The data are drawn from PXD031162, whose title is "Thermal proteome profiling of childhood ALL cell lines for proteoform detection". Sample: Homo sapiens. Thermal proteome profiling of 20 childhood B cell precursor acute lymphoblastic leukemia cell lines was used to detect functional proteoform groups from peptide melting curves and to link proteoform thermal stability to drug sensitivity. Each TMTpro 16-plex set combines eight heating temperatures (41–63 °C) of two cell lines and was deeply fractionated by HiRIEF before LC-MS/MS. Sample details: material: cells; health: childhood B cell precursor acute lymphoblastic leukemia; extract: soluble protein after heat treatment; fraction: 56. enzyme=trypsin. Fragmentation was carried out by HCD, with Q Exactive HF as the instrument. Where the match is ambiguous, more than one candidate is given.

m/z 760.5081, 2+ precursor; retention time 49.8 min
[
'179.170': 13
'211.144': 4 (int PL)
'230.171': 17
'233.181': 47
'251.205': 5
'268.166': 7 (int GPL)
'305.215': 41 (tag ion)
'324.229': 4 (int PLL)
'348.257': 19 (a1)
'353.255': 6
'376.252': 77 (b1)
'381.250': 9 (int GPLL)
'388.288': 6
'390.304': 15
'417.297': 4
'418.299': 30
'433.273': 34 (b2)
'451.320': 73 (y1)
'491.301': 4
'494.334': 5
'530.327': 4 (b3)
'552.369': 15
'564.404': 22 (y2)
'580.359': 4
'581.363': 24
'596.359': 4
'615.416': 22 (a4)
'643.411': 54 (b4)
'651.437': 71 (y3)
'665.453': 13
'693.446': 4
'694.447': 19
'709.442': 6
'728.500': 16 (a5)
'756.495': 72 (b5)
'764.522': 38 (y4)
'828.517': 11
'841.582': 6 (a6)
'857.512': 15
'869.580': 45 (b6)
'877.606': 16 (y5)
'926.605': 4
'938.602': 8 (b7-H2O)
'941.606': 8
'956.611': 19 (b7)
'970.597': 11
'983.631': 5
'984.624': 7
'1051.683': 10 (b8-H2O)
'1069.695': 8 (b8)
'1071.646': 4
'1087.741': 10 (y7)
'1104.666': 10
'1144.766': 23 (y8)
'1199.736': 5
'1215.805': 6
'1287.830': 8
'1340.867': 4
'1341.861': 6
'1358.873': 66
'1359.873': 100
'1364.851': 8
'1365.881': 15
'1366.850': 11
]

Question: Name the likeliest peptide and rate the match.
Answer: (tmtpro)-AGPLLISLK(tmtpro)
Confidence in the match: very high
Other possibilities: none found

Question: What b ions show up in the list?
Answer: b1, b2, b3, b4, b5, b6, b7 and b8.

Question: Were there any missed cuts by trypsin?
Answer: It has none.

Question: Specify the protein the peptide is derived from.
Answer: Coronin-1A (CORO1A, P31146), residues 385 to 393.

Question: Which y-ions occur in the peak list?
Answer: y1, y2, y3, y4, y5, y7 and y8.